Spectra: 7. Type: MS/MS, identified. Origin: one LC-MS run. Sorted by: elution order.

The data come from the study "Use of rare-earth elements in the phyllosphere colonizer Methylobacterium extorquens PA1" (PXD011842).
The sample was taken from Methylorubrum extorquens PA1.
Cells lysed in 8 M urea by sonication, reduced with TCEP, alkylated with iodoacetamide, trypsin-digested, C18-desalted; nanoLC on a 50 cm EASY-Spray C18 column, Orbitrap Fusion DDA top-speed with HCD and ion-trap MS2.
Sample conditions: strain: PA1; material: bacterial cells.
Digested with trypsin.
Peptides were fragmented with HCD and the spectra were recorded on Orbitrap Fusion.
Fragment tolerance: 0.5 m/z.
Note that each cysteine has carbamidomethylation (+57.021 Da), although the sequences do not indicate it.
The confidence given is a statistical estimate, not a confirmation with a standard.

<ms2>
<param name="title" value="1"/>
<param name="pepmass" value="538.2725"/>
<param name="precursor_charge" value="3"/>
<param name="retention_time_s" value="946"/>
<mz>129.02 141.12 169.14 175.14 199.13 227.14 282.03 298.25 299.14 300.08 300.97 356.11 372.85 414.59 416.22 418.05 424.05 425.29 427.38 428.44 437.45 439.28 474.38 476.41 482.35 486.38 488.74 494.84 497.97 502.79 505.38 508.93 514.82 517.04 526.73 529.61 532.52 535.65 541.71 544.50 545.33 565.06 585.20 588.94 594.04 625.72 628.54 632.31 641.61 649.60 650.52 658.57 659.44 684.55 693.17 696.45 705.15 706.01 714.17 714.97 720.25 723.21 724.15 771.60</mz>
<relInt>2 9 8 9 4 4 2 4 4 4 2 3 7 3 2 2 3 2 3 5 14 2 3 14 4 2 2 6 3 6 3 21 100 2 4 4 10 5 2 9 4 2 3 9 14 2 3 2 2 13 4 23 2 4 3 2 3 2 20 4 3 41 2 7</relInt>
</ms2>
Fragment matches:
175.14 → y1 +R
437.45 → y6²⁺
544.50 → y8²⁺ +VD
594.04 → y9²⁺ +V
658.57 → y10²⁺ +E
723.21 → y11²⁺ +E
514.82 → y12³⁺ +P
169.14 → b2 +AP
298.25 → b3 +E
649.60 → y10-H2O²⁺
714.17 → y11-H2O²⁺
141.12 → a2
532.52 → p-H2O³⁺
Leading candidate: APEEVVDEQRERR
Certainty: 0.99
Modified residues: none
Elemental formula: C65H109N23O25

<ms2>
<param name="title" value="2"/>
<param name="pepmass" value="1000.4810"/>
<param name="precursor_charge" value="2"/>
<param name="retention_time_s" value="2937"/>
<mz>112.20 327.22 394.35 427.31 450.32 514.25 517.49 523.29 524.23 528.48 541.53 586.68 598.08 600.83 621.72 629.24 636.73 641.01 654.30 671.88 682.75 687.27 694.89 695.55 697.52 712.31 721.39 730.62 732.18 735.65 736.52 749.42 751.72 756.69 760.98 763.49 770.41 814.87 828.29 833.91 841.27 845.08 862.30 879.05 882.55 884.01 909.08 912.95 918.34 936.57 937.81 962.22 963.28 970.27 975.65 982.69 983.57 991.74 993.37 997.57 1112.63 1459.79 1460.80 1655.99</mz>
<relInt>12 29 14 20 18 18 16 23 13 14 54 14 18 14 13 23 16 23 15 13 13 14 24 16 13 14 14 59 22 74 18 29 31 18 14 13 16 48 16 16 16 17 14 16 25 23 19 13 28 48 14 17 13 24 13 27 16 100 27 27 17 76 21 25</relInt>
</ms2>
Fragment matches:
882.55 → y8
997.57 → y9 +D
1112.63 → y10 +D
1459.79 → y13 +PLH
730.62 → y13²⁺
1655.99 → y15 +PV
936.57 → y17²⁺ +SE
541.53 → b5
327.22 → b3-H2O
523.29 → b5-H2O
751.72 → b7 or y7
991.74 → p-H2O²⁺
Leading candidate: KSEPVPLHDDMSAAEAFR
Certainty: 0.90
Modified residues: none
Elemental formula: C86H134N24O29S

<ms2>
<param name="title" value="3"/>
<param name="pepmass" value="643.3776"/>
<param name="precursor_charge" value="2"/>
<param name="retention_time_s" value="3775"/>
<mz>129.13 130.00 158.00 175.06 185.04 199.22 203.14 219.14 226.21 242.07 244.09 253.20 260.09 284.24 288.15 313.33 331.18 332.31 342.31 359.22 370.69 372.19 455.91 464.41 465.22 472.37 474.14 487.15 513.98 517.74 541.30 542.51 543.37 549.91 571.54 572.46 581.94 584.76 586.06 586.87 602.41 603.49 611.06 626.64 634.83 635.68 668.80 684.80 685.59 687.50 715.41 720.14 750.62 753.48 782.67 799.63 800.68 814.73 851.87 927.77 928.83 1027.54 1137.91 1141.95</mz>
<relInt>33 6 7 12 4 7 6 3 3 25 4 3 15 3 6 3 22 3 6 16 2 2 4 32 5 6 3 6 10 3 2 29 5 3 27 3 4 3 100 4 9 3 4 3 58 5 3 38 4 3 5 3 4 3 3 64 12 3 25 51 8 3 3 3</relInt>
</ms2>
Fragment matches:
288.15 → y2 +LR
472.37 → y4 +IA
571.54 → y5 +V
684.80 → y6 +I
799.63 → y7 +D
927.77 → y8 +K
513.98 → y9²⁺ +V
542.51 → y10²⁺ +G
586.06 → y11²⁺ +S
203.14 → b2 +DS
260.09 → b3 +G
602.41 → b6 +VKD
715.41 → b7 +I
185.04 → b2-H2O
242.07 → b3-H2O
331.18 → a4
175.06 → y1 or a2
359.22 → b4 or y3
464.41 → y8²⁺ or b9²⁺
634.83 → p-H2O²⁺
572.46 → y5 isotope
603.49 → b6 isotope
800.68 → y7 isotope
928.83 → y8 isotope
Leading candidate: DSGVKDIVIALR
Certainty: 0.99
Modified residues: none
Elemental formula: C56H100N16O18

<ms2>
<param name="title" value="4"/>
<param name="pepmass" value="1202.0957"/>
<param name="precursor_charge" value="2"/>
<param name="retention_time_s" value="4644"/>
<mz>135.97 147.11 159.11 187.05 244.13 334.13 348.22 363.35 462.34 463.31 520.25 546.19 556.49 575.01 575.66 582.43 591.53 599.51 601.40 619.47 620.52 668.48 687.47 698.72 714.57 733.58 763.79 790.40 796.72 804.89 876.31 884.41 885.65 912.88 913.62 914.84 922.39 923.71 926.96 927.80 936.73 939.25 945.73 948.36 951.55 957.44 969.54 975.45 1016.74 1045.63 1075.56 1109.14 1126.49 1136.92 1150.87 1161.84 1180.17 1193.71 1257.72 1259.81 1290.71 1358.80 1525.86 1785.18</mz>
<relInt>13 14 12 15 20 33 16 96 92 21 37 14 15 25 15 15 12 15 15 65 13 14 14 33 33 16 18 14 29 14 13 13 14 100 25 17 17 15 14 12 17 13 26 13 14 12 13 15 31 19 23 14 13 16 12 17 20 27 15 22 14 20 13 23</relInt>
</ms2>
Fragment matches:
147.11 → y1 +K
363.35 → y3 +TD
462.34 → y4 +V
575.66 → y5 +I
945.73 → y8 +NQQ
1016.74 → y9 +A
1259.81 → y11 +NE
1358.80 → y12 +V
1785.18 → y16
1109.14 → y20²⁺
187.05 → b2 +SV
334.13 → b3 +M[Oxidation]
520.25 → b5 +AD
619.47 → b6 +V
1045.63 → b10
1525.86 → y14-H2O
601.40 → b6-H2O
714.57 → b7-H2O
957.44 → b9-NH3
159.11 → a2
591.53 → a6
463.31 → y4 isotope
620.52 → b6 isotope
Leading candidate: SVM[Oxidation]ADVLQNAVNEANQQIVTDK
Certainty: 0.99
Modified residues: oxidation on M3
Elemental formula: C99H167N29O38S

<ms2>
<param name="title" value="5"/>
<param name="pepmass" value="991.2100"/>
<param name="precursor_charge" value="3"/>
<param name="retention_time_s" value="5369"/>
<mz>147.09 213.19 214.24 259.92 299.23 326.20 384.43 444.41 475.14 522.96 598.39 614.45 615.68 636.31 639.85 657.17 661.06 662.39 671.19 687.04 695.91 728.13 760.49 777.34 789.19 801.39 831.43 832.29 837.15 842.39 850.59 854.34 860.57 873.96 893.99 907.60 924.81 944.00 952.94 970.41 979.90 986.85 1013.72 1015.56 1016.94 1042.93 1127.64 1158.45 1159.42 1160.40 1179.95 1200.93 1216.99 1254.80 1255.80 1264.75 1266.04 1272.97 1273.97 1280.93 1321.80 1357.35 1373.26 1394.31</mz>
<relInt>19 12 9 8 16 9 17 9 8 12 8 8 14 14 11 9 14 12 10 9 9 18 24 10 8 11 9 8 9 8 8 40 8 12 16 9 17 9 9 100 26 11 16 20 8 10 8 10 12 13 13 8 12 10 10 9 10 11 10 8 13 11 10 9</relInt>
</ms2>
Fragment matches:
147.09 → y1 +K
259.92 → y2 +I
444.41 → y4 +LA
522.96 → y9²⁺
1216.99 → y22²⁺
1280.93 → y23²⁺ +K
854.34 → y23³⁺
1394.31 → y26²⁺ +GGI
299.23 → b4
1015.56 → b11
614.45 → b13²⁺ +PD
671.19 → b14²⁺ +L
850.59 → b17²⁺ +LFV
1200.93 → b23²⁺
1264.75 → b24²⁺ +Q
1254.80 → y11-H2O
842.39 → b9-NH3
831.43 → a9
970.41 → y17-H2O²⁺ or y17-NH3²⁺
1159.42 → y21²⁺ or y10
1255.80 → b24-H2O²⁺ or y11-NH3
Leading candidate: ALGGIKDM[Oxidation]GGVPDLLFVIDTNKEQLAIK
Certainty: 0.99
Modified residues: oxidation on M8
Elemental formula: C133H223N33O41S

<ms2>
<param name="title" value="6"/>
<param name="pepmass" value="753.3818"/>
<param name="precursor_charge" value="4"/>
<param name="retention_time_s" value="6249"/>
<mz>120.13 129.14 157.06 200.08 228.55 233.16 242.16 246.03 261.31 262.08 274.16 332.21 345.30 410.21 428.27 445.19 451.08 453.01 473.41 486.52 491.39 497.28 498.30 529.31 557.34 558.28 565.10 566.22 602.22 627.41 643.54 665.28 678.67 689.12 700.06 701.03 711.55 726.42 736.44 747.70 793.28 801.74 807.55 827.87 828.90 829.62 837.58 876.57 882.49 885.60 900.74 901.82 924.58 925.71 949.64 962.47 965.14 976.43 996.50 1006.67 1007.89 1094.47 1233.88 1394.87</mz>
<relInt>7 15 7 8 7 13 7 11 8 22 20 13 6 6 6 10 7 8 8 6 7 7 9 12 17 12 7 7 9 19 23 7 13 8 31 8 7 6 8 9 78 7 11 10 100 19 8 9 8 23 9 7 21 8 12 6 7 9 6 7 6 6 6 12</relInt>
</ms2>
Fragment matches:
262.08 → y2 +SR
643.54 → y11²⁺
700.06 → y12²⁺ +I
793.28 → y13²⁺ +W
828.90 → y14²⁺ +A
1006.67 → y17²⁺ +DQI
274.16 → b2 +SW
345.30 → b3 +A
473.41 → b4 +K
678.67 → b13²⁺
157.06 → y1-H2O
726.42 → y6-H2O
882.49 → b9-H2O
246.03 → a2
445.19 → a4
529.31 → y9²⁺ or y13³⁺
Leading candidate: SWAKPDGGTVDQIAWILDEIARNPDSR
Certainty: 0.90
Modified residues: none
Elemental formula: C132H204N38O43

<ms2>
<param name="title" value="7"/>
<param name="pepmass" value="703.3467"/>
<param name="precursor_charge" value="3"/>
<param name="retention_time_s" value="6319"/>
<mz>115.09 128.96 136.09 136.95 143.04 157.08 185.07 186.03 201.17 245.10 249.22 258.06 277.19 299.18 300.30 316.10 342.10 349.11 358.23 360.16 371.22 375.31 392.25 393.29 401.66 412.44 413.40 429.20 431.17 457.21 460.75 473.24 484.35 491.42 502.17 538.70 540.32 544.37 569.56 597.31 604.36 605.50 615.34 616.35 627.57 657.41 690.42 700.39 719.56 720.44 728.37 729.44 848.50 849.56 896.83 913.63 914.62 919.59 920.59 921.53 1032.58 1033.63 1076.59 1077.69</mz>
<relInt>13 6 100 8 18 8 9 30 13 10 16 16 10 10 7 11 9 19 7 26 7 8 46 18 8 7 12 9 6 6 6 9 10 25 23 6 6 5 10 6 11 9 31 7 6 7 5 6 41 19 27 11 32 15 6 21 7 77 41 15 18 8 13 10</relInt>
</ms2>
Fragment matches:
392.25 → y3 +NMK
491.42 → y4 +V
604.36 → y5 +L
719.56 → y6 +D
848.50 → y7 +E
919.59 → y8 +A
1032.58 → y9 +I
143.04 → b2 +AA
258.06 → b3 +D
502.17 → b5 +ED
615.34 → b6 +L
728.37 → b7 +I
913.63 → b9 +GQ
457.21 → b9²⁺
1076.59 → b10 +Y
538.70 → b10²⁺
375.31 → y3-NH3
473.24 → y4-H2O
484.35 → b5-H2O
597.31 → b6-H2O
115.09 → a2
700.39 → a7
136.09 → Imm-Y
616.35 → b6 isotope
720.44 → y6 isotope
729.44 → b7 isotope
849.56 → y7 isotope
914.62 → b9 isotope
920.59 → y8 isotope
1033.63 → y9 isotope
1077.69 → b10 isotope
Leading candidate: AADEDLIGQYIAEDLVNMK
Certainty: 0.99
Modified residues: none
Elemental formula: C91H146N22O33S